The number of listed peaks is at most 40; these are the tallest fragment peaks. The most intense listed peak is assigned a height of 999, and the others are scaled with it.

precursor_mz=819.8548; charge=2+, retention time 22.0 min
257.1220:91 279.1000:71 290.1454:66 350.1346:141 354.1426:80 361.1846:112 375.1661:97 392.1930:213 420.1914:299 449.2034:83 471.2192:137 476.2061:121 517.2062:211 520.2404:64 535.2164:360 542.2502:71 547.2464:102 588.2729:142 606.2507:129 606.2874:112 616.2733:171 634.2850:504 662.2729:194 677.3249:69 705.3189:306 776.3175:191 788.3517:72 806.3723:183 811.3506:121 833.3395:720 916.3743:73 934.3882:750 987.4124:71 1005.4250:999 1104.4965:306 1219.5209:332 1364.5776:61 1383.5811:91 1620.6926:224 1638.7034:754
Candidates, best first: {"GGAAYDVATGNDADADR": 0.99}
Modified residues: none | Elemental formula: C65H99N21O29 | Calculated monoisotopic mass: 1637.6918 Da | Error: +2.0 ppm | Bond coverage: 12 of 16 | Protein match: Phosphoglucomutase (CCNA_00083, A0A0H3C2P3) | Protein positions: 293-309 | Order not fixed by the main ion series: G1-A4, D16-R17
Labelled peaks:
257.1220 91 b4+
279.1000 71 internal YD
290.1454 66 y2+
350.1346 141 internal AYD
354.1426 80 ?
361.1846 112 y3+
375.1661 97 ?
392.1930 213 a5+
420.1914 299 b5+
449.2034 83 internal AYDV
471.2192 137 ?
476.2061 121 y4+
517.2062 211 b6-H2O+
520.2404 64 ?
535.2164 360 b6+
542.2502 71 ?
547.2464 102 y5+
588.2729 142 ?
606.2507 129 ?
606.2874 112 a7+
616.2733 171 b7-H2O+
634.2850 504 b7+
662.2729 194 y6+
677.3249 69 a8+
705.3189 306 b8+
776.3175 191 y7+
788.3517 72 b9-H2O+
806.3723 183 b9+
811.3506 121 precursor-NH3++
833.3395 720 y8+
916.3743 73 y9-H2O+
934.3882 750 y9+
987.4124 71 y10-H2O+
1005.4250 999 y10+
1104.4965 306 y11+
1219.5209 332 y12+
1364.5776 61 y13-H2O+
1383.5811 91 ?
1620.6926 224 ?
1638.7034 754 precursor+

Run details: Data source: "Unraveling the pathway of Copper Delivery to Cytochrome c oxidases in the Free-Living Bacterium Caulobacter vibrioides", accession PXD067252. Source species: Caulobacter vibrioides NA1000. Recorded for this sample: strain: NA1000; material: whole cells. Digested with trypsin. The instrument used was timsTOF Pro.